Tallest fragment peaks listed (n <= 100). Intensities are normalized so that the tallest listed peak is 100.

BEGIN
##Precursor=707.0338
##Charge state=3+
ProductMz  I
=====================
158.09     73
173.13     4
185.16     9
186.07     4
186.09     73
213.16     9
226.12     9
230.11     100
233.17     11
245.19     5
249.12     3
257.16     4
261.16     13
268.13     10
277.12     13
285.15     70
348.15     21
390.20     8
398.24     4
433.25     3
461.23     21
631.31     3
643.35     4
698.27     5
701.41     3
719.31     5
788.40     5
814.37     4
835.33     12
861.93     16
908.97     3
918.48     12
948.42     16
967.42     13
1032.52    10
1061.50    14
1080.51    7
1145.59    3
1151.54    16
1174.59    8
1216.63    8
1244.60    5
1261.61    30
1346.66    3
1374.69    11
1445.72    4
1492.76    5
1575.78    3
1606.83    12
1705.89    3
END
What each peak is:
- y_2, 230.11
- y_6, 698.27
- y_7, 835.33
- y_8, 948.42
- y_9, 1061.50
- y_10, 1174.59
- y_11, 1261.61
- y_11 2+, 631.31
- y_12, 1374.69
- y_13, 1445.72
- b_2, 186.09
- b_3, 285.15
- b_4, 398.24
- y_11-NH3, 1244.60
- y_16-H2O 2+, 908.97
- b_3-NH3, 268.13
- a_2, 158.09
- a_3, 257.16
- VL-CO internal, 185.16
- VL internal, 213.16
- LF-CO internal, 233.17
- FE-CO internal, 249.12
- LF internal, 261.16
- FE internal, 277.12
- FEA internal, 348.15
- LFE internal, 390.20
- LFEA internal, 461.23
Leading candidate: NAVLFEAISLIIHHDSEPN 99%
Modified residues: none | Formula: C95H147N25O30 | Taxon: Mus musculus | Precursor neutral mass: 2118.080 Da

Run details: The sample material stems from Mus musculus. Recorded for this sample: material: brain. Digestion of the proteins employed trypsin. Recorded on Q Exactive.